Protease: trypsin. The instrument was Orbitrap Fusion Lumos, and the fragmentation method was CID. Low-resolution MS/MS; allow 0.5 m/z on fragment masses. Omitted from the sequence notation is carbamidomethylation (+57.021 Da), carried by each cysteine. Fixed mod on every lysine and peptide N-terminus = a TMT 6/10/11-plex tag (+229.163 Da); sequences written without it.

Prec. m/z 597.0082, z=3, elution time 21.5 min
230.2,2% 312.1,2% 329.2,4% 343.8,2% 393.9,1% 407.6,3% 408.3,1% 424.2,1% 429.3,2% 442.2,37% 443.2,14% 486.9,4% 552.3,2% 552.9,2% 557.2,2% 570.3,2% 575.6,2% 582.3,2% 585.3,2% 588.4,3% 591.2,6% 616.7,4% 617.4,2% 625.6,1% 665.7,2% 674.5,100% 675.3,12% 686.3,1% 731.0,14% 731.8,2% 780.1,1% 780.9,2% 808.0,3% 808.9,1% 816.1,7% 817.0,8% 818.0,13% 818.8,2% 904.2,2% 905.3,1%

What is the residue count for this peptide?
It has 12 residues.

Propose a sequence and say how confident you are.
VKQASMEDIPGR
Confidence: 99%
Competing matches: none

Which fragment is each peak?
442.2 y4; 557.2 y5; 686.3 y6; 904.2 y8; 486.9 b5(2+); 616.7 b7(2+); 674.5 b8(2+); 808.0 b11(2+); 312.1 y3-17; 731.0 y11(2+) or b9(2+); 905.3 y8 isotope

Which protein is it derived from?
Latexin (LXN, Q9BS40), residues 37 to 48.

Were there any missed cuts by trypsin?
The count is 1, after K2.

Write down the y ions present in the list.
y4, y5, y6 and y8.

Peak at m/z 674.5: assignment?
m/z 674.5: b8(2+), the first 8 residues (VKQASMED), charge 2+.